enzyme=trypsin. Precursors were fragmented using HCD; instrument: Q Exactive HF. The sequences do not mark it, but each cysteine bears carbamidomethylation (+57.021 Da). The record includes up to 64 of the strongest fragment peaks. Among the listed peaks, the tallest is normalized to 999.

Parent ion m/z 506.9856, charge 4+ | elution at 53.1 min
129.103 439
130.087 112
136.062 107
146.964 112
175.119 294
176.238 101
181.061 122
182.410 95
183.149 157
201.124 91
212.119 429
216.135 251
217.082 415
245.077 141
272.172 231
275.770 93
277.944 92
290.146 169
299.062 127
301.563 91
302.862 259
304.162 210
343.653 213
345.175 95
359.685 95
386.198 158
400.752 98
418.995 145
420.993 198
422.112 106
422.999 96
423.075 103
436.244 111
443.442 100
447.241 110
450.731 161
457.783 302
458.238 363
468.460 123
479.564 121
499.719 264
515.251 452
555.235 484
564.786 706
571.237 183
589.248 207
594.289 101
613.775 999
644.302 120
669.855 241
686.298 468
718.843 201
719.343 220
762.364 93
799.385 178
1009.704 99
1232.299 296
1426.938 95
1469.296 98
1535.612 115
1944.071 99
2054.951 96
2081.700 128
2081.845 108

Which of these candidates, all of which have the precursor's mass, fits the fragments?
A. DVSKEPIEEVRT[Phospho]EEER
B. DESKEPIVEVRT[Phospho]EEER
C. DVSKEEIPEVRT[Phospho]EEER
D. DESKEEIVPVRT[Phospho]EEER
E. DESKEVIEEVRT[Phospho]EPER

DESKEPIVEVRT[Phospho]EEER, listed as B. b and y ions with a match: 3 for A, 12 for B, 3 for C, 8 for D and 7 for E.

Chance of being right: 99%
Explained peaks: y1 at 175.119 | int. SK at 216.135 | a2 at 217.082 | b2 at 245.077 | y2 at 304.162 | b6^2+ at 343.653 | int. ESK at 345.175 | y7-H3PO4^2+ at 450.731 | y11^3+ at 479.564 | y7^2+ at 499.719 | y8-H3PO4^2+ at 515.251 | y8-H2O^2+ at 555.235 | y9-H3PO4^2+ at 564.786 | b5-H2O at 571.237 | b5 at 589.248 | y14^3+ at 594.289 | y9^2+ at 613.775 | y11-H3PO4^2+ at 669.855 | b6 at 686.298 | y11^2+ at 718.843 | y11^2+ isotope at 719.343 | b7 at 799.385